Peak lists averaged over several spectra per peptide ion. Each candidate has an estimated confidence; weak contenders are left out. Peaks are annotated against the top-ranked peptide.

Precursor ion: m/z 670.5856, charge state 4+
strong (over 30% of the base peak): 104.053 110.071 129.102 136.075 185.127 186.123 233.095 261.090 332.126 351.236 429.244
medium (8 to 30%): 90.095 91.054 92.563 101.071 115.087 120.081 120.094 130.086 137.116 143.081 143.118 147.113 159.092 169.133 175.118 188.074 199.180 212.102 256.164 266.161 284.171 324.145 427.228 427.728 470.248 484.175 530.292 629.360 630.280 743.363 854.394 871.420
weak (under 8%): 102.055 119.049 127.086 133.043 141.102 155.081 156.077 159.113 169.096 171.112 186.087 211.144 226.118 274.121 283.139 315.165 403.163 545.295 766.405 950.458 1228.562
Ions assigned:
129.102 y1-H2O+
110.071 imm(H)
261.090 b2+
104.053 imm(M)
332.126 b3+
233.095 a2+
284.171 y2+
101.071 imm(Q)
630.280 y4+
266.161 y2-H2O+
854.394 y6-NH3+
743.363 y5+
484.175 internal C(cam)WH
159.092 imm(W)
470.248 y3+
147.113 y1+
871.420 y6+
130.086 y1-NH3+
403.163 b4+
102.055 imm(E)
133.043 imm(C(cam))
Best hit: MEAAGKPTDKPNLVCGPVQIC(cam)WHK, 0.90
Chemical formula: C117H187N33O33S3
Calculated mass: 2678.3131 Da
Matched intensity: 43%
Backbone bonds with an ion: 9 of 23
Residues whose order the peaks leave open: M1-E2, G5-V18

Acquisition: Species sampled: Escherichia coli. The method of fragmentation was HCD.